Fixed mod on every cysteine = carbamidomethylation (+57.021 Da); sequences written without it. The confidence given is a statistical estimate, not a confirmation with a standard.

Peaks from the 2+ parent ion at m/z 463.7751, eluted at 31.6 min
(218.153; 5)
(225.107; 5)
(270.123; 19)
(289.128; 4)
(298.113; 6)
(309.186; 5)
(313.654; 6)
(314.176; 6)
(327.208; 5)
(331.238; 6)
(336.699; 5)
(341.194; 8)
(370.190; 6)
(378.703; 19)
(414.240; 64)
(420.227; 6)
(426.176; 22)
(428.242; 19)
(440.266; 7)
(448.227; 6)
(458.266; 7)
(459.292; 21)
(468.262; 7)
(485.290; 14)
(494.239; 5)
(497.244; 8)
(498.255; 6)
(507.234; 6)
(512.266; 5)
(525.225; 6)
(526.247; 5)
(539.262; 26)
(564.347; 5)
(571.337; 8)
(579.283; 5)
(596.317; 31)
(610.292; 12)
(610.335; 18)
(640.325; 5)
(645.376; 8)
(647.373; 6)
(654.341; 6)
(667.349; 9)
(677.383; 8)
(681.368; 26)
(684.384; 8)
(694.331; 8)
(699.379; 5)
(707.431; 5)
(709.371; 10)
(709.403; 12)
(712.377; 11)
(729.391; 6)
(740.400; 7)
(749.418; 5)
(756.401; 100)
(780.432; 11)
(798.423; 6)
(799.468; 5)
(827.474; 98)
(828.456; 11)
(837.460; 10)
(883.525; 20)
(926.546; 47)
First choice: VVT[-18.0106]WQLAK 85%; alternatively another sequence or form 15%
Modified residues: dehydration on T3; Error: -3.1 ppm; Intensity explained: 37%; From protein: Large ribosomal subunit protein uL4 (rplD, B8H4D5); Location: 36-43; Protein's organism: Caulobacter vibrioides; Measured neutral mass: 925.536 Da; Order taken from the database: V2-T3
Identified fragments: 218.153 (y2), 331.238 (y3), 414.240 (y7++), 440.266 (a4), 459.292 (y4), 468.262 (b4), 579.283 (b5-NH3), 596.317 (b5), 645.376 (y5), 709.403 (b6), 780.432 (b7), 827.474 (y7), 926.546 (precursor)

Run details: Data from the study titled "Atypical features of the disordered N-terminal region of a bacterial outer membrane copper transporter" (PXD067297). The sample material stems from Caulobacter vibrioides NA1000. Sample details: strain: NA1000; medium: PYE. Proteins were subjected to digestion with trypsin. Instrument: timsTOF Pro.